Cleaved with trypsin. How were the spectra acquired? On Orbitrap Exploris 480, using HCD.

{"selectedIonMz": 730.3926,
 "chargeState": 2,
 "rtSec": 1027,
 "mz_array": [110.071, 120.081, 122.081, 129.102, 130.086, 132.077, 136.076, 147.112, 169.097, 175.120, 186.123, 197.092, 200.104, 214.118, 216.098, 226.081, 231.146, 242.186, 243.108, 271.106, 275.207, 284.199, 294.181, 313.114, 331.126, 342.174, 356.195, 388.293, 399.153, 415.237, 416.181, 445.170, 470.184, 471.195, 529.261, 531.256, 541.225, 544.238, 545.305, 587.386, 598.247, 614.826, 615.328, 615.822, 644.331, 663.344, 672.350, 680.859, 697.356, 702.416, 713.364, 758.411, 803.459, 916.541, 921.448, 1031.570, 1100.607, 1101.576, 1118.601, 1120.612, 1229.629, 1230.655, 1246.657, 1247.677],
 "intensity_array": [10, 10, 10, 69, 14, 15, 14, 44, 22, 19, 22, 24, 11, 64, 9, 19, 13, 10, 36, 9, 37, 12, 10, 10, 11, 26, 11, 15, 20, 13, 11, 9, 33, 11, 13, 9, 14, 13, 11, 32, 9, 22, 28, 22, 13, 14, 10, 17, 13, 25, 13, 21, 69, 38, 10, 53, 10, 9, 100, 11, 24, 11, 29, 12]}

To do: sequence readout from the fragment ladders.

A neutral mass of 1458.771 Da follows from the precursor at m/z 730.3926 with charge 2+.

Here is the y series, read from the C-terminus and starting from water plus a proton (19.018):
y1 147.112: +128.094 = K
y2 275.207: +128.095 = K
y3 388.293: +113.086 = L/I
y5 587.386: +199.093 = a gap that fits A + Q (order open)
y6 702.416: +115.030 = D
y7 803.459: +101.043 = T
y8 916.541: +113.082 = L/I
y9 1031.570: +115.029 = D
y10 1118.601: +87.031 = S
y11 1246.657: +128.056 = Q
Gap between the last y ion and the whole peptide (MH+): 213.12 = a gap that fits G + R, or N + V (order open)

b fragments, read from the N-terminus, starting with one proton (1.007):
b2 214.118: +213.111 = a gap that fits G + R, or N + V (order open)
b3 342.174: +128.056 = Q
b5 544.238: +202.064 = a gap that fits A + M, or D + S (order open)

These steps get as far as [213.111]QSDLTD[199.093]LKK, leaving the gaps open. Leu and Ile weigh the same, so both are written L.

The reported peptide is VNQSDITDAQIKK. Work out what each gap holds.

VN weighs 213.111, for the gap of 213.111.
AQ weighs 199.096, for the gap of 199.093.
Calculated mass 1458.768 Da; observed 1458.771 Da.

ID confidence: 99%
Assignments: y1 (147.112), y2 (275.207), y3 (388.293), y5 (587.386), y6 (702.416), y7 (803.459), y8 (916.541), y9 (1031.570), y10 (1118.601), y11 (1246.657), y12 2+ (680.859), b2 (214.118), b3 (342.174), b5 (544.238), y1-H2O (129.102), y1-NH3 (130.086), y10-H2O (1100.607), y10-NH3 (1101.576), y11-NH3 (1229.629), y11-H2O 2+ (614.826), y11-NH3 2+ (615.328), y12-NH3 2+ (672.350), b2-NH3 (197.092), a2 (186.123), AQ internal (200.104), QS internal (216.098), IK internal (242.186), NQ internal (243.108), QSD-H2O internal (313.114), QSD internal (331.126)